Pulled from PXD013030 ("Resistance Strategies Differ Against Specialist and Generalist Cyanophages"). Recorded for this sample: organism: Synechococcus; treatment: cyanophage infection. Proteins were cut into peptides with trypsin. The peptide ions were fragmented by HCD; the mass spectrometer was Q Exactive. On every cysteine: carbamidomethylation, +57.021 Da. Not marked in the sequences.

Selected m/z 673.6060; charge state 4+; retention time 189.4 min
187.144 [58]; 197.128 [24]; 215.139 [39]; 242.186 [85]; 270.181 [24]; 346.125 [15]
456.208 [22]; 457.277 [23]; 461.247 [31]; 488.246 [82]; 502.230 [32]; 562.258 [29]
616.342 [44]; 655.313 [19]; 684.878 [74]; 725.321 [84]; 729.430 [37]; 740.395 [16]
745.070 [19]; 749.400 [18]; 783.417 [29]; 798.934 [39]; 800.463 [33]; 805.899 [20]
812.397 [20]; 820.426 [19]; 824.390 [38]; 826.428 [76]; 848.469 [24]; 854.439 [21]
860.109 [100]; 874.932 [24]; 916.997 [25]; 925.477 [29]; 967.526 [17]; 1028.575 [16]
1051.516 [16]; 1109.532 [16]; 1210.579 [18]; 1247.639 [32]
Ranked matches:
  ITEDLWTHVVEPATADLALKPSRE	high, 99%
PTMs: none
Molecular formula: C120H191N31O39
Precursor mass error: +1.2 ppm
Explained intensity: 66%
Cleavages seen: 16 of 23
Specificity: one end was not made by the enzyme
Fragment annotation:
a2: 187.144
b2-H2O: 197.128
b2: 215.139
internal LK: 242.186
internal TED: 346.125
internal PATAD: 456.208
y8^2: 457.277
y4: 488.246
y5: 616.342
y13^2: 684.878
y6: 729.430
y14-H2O^2: 740.395
y20^3: 745.070
y14^2: 749.400
y21^3: 783.417
y15^2: 798.934
y7: 800.463
y22^3: 826.428
y16^2: 848.469
y23^3: 860.109
y17^2: 916.997
y18^2: 967.526
y9: 1028.575